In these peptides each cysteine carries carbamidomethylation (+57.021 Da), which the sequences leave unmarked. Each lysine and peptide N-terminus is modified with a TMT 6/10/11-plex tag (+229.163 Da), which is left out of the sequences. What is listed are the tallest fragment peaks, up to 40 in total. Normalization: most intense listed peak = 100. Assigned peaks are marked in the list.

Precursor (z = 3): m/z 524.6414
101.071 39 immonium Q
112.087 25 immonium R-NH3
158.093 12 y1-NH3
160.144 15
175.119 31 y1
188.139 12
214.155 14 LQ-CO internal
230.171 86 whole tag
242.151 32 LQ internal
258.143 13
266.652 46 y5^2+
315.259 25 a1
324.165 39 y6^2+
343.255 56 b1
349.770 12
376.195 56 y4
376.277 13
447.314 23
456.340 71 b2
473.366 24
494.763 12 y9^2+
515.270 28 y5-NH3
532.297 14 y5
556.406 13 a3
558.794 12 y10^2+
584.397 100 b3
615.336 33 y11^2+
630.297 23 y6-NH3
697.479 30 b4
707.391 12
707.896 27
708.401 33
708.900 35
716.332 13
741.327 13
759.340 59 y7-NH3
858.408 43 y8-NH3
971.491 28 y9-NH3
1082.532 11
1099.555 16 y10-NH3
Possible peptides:
  LLQLVEDRGSGR - 99%
Calculated mass: 1570.8994 Da | Precursor error: +1.9 ppm | Share of listed intensity explained: 79% | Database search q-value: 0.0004 | Protein's organism: Mus musculus | Measured neutral mass: 1570.902 Da

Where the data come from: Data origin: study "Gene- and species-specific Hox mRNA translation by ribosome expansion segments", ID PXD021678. The sample material stems from Mus musculus. Conditions of this sample: strain: C3H/10T1/2; material: cell lysate; extract: 4xS1m aptamer RNA pulldown, RNase A eluate. Enzymatic digestion was performed using trypsin. Acquisition details: instrument LTQ Orbitrap Elite, fragmentation HCD.